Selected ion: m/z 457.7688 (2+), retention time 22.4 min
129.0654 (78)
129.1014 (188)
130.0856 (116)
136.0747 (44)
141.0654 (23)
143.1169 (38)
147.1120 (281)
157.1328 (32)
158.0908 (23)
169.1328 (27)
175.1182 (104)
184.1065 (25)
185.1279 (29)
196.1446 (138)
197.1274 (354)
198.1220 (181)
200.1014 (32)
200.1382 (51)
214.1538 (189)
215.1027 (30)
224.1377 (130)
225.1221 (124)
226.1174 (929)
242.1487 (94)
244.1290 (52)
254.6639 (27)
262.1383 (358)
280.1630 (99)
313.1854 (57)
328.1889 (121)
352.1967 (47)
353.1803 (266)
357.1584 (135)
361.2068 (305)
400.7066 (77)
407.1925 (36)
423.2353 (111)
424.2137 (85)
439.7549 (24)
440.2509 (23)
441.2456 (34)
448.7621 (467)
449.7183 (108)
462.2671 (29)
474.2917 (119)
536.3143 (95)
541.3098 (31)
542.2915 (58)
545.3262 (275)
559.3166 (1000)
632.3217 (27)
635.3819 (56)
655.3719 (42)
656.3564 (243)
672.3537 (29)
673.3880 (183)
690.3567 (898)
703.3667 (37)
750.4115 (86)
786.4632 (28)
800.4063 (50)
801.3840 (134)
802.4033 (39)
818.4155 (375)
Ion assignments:
ion	m/z
y1 +K	147.1120
y2 +D	262.1383
y3 +V	361.2068
y4 +I	474.2917
y5 +A	545.3262
y6 +Q	673.3880
y7 +L	786.4632
b2 +QL	242.1487
b4 +QA	441.2456
y1-H2O	129.1014
y1-NH3	130.0856
y2-H2O	244.1290
y6-H2O	655.3719
y6-NH3	656.3564
y6-H2O²⁺	328.1889
b2-H2O	224.1377
b2-NH3	225.1221
b3-H2O	352.1967
b3-NH3	353.1803
b4-H2O	423.2353
b4-NH3	424.2137
b5-H2O	536.3143
b6-H2O	635.3819
b7-H2O	750.4115
a2	214.1538
parent-H2O²⁺	448.7621
internal AI-CO	157.1328
internal AI	185.1279
internal QA	200.1014
internal VD	215.1027
internal LQA	313.1854
Likeliest peptide: QLQAIVDK
Posterior probability: 99%
Molecular formula: C40H71N11O13; Precursor error: -0.3 ppm; Backbone bonds with an ion: 7 of 7; Source protein: Triosephosphate isomerase (tpi-1, Q10657); Protein positions: 145-152; Observed mass: 913.523 Da

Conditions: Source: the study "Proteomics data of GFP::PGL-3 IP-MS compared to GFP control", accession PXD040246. The sample analysed here came from Caenorhabditis elegans. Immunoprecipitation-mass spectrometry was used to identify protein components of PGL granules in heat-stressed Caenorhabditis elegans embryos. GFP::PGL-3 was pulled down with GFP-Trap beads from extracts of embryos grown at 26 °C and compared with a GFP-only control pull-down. Sample conditions: material: embryos; treatment: heat stress (26 °C); extract: GFP-Trap immunoprecipitation. Proteins were subjected to digestion with trypsin. Instrument and fragmentation method: Orbitrap Exploris 480, HCD.